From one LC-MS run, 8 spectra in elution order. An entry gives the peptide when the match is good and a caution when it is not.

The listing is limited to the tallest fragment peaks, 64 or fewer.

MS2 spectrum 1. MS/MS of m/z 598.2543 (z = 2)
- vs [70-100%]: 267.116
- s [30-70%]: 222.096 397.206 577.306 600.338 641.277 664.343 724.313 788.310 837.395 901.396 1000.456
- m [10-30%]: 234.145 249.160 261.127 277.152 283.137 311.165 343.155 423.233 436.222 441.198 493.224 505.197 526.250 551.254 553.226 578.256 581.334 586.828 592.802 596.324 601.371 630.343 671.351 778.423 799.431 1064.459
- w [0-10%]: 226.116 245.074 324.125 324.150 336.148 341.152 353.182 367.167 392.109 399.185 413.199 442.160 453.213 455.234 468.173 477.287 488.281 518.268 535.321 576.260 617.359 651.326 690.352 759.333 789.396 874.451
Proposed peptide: MYIM[Oxidation]DEYSK
Estimated confidence: very strong, 99%
Matched intensity: 41%
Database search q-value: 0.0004
Peak identities:
| m/z | ion |
|---|---|
| 234.145 | y2 |
| 397.206 | y3 |
| 526.250 | y4 |
| 641.277 | y5 |
| 788.310 | y6 |
| 901.396 | y7 |
| 1064.459 | y8 |
| 724.313 | y6-CH4SO |
| 837.395 | y7-CH4SO |
| 1000.456 | y8-CH4SO |
| 267.116 | a2 |
| 392.109 | int(M[Oxidation]DE) |
| 505.197 | int(IM[Oxidation]DE) |

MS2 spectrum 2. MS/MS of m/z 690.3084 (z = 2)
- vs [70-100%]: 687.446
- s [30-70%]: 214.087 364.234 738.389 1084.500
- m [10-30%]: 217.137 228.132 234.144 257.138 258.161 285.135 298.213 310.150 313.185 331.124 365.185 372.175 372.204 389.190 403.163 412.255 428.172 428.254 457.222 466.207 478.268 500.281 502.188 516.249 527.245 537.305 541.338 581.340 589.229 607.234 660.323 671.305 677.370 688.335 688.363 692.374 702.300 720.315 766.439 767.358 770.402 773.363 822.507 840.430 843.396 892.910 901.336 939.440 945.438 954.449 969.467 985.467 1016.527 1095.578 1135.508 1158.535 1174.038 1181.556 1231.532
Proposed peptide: FM[Oxidation]DEYQAIMSK at M+1
Estimated confidence: very strong, 99%
Matched intensity: 17%
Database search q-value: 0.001
Peak identities:
| m/z | ion |
|---|---|
| 234.144 | y2 |
| 365.185 | y3 |
| 478.268 | y4 |
| 677.370 | y6 |
| 840.430 | y7 |
| 969.467 | y8 |
| 1084.500 | y9 |
| 1231.532 | y10 |
| 901.336 | b7 |

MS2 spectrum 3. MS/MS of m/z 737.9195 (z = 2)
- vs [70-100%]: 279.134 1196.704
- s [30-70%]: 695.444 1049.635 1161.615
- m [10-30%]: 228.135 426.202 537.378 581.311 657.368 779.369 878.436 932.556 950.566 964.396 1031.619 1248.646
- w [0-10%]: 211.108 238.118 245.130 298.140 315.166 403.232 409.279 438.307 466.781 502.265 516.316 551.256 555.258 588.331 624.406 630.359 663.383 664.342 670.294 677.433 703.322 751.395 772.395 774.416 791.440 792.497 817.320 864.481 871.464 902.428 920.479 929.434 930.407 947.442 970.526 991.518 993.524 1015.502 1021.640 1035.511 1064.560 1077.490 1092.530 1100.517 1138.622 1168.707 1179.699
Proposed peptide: KPIVVSAPASVFPY
Estimated confidence: very strong, 99%
Matched intensity: 55%
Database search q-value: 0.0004
Peak identities:
| m/z | ion |
|---|---|
| 279.134 | y2 |
| 426.202 | y3 |
| 438.307 | b4 |
| 537.378 | b5 |
| 624.406 | b6 |
| 695.444 | b7 |
| 792.497 | b8 |
| 950.566 | b10 |
| 1049.635 | b11 |
| 1196.704 | b12 |
| 677.433 | b7-H2O |
| 932.556 | b10-H2O |
| 466.781 | b10-H2O++ |
| 1031.619 | b11-H2O |
| 516.316 | b11-H2O++ |
| 1021.640 | a11 |
| 1168.707 | a12 |
| 245.130 | int(FP) |
| 409.279 | int(PIVV) |
| 502.265 | int(PASVF) |

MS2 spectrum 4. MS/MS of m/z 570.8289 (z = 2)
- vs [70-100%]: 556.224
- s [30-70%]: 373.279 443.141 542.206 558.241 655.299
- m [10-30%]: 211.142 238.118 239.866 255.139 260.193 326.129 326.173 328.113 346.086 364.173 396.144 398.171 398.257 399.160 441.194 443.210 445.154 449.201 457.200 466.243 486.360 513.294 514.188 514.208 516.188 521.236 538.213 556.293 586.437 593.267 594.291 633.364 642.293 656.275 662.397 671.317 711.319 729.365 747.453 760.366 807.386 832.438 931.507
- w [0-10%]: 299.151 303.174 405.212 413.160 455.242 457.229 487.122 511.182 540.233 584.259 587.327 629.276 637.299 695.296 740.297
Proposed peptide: [Delta:H(2)C(2)]-IADDDVILIK
Estimated confidence: strong, 90%
Matched intensity: 31%
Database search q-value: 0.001
Peak identities:
| m/z | ion |
|---|---|
| 260.193 | y2 |
| 373.279 | y3 |
| 486.360 | y4 |
| 211.142 | b2 |
| 326.173 | b3 |
| 441.194 | b4 |
| 556.224 | b5 |
| 655.299 | b6 |
| 538.213 | b5-H2O |
| 346.086 | int(DDD) |
| 443.210 | int(DDVI) |
| 445.154 | int(DDDV) |

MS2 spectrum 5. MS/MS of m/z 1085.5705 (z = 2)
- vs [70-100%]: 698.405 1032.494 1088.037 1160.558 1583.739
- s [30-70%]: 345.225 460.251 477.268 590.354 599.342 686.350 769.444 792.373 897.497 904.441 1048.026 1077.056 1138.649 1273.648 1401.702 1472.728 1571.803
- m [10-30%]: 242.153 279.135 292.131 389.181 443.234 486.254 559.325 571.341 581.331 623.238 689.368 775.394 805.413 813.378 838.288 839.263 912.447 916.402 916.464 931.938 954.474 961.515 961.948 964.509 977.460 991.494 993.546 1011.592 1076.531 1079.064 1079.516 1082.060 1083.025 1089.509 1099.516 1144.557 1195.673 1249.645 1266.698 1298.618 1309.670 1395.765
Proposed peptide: LETAAIVAQLQGAESEVN[Deamidated]GLR
Estimated confidence: very strong, 98%
Matched intensity: 53%
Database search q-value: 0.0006
Peak identities:
| m/z | ion |
|---|---|
| 345.225 | y3 |
| 460.251 | y4 |
| 559.325 | y5 |
| 775.394 | y7 |
| 904.441 | y8 |
| 1032.494 | y10 |
| 1160.558 | y11 |
| 1273.648 | y12 |
| 1401.702 | y13 |
| 1472.728 | y14 |
| 1571.803 | y15 |
| 964.509 | y19++ |
| 486.254 | b5 |
| 599.342 | b6 |
| 698.405 | b7 |
| 769.444 | b8 |
| 897.497 | b9 |
| 1138.649 | b11 |
| 1195.673 | b12 |
| 1266.698 | b13 |
| 1395.765 | b14 |
| 443.234 | y4-NH3 |
| 581.331 | b6-H2O |
| 993.546 | b10-NH3 |
| 1077.056 | precursor-NH3++ |
| 242.153 | int(QL) |

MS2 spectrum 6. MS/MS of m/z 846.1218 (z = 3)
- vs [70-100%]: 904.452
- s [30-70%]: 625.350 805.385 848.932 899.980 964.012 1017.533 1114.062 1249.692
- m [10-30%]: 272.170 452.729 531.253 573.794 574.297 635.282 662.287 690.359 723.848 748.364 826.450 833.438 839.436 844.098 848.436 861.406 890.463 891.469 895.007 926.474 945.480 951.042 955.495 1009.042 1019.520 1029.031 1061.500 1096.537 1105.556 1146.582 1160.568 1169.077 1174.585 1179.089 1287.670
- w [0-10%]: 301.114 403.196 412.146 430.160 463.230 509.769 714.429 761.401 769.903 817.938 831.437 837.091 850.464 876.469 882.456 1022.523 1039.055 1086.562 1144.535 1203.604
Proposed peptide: C[Trioxidation]RDLVLGQGALIPLLSQLNEHAK
Estimated confidence: very weak, 35%
Peak identities:
| m/z | ion |
|---|---|
| 839.436 | y7 |
| 926.474 | y8 |
| 1249.692 | y11 |
| 625.350 | y11++ |
| 895.007 | y17++ |
| 635.282 | b5 |
| 748.364 | b6 |
| 805.385 | b7 |
| 403.196 | b7++ |
| 1061.500 | b10 |
| 531.253 | b10++ |
| 1174.585 | b11 |
| 1287.670 | b12 |
| 1022.523 | y9-NH3 |

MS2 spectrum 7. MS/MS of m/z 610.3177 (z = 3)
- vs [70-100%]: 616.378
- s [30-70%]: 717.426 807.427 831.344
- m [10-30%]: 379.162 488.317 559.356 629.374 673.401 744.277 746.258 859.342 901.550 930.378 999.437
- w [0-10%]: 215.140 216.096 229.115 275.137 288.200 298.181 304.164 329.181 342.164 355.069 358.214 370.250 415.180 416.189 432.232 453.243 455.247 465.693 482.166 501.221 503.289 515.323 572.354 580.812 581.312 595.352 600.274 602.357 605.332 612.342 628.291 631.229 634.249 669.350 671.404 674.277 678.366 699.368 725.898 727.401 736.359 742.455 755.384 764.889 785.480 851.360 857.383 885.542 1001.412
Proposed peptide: SQYLDDIAALTGATVIR with a sodium ion in place of a proton (+21.982 Da) (unlocalised)
Estimated confidence: strong, 90%
Peak identities:
| m/z | ion |
|---|---|
| 288.200 | y2 |
| 488.317 | y4 |
| 559.356 | y5 |
| 616.378 | y6 |
| 717.426 | y7 |
| 901.550 | y9 |
| 669.350 | y13++ |
| 725.898 | y14++ |
| 807.427 | y15++ |
| 216.096 | b2 |
| 379.162 | b3 |
| 744.277 | b6 |
| 999.437 | b9 |
| 370.250 | y3-NH3 |
| 215.140 | int(LT) |
| 329.181 | int(GATV) |

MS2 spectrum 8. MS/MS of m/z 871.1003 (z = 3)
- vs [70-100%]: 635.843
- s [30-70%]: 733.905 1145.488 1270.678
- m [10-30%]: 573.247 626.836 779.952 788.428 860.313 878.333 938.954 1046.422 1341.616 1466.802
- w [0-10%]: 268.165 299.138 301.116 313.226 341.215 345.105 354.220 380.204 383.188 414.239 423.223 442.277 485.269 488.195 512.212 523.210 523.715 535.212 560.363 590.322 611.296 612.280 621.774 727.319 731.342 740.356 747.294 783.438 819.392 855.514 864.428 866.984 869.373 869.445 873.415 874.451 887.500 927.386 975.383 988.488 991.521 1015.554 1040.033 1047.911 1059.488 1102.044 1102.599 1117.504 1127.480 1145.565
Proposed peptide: FANSDPDMPAVPVPASQVNDWLLK
Estimated confidence: strong, 90%
Matched intensity: 65%
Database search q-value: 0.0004
Peak identities:
| m/z | ion |
|---|---|
| 788.428 | y6 |
| 887.500 | y7 |
| 1015.554 | y8 |
| 1102.599 | y9 |
| 1270.678 | y11 |
| 635.843 | y11++ |
| 1466.802 | y13 |
| 733.905 | y13++ |
| 783.438 | y14++ |
| 535.212 | b5 |
| 747.294 | b7 |
| 878.333 | b8 |
| 975.383 | b9 |
| 1046.422 | b10 |
| 1145.488 | b11 |
| 1341.616 | b13 |
| 626.836 | y11-H2O++ |
| 860.313 | b8-H2O |
| 1127.480 | b11-H2O |
| 1117.504 | a11 |
| 268.165 | int(PAV) |

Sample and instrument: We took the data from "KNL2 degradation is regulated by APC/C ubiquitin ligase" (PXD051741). Species: Arabidopsis thaliana. Sample details: extract: IgG bead affinity purification, in-gel tryptic digest. Enzyme used for proteolysis: trypsin. Measured on maXis.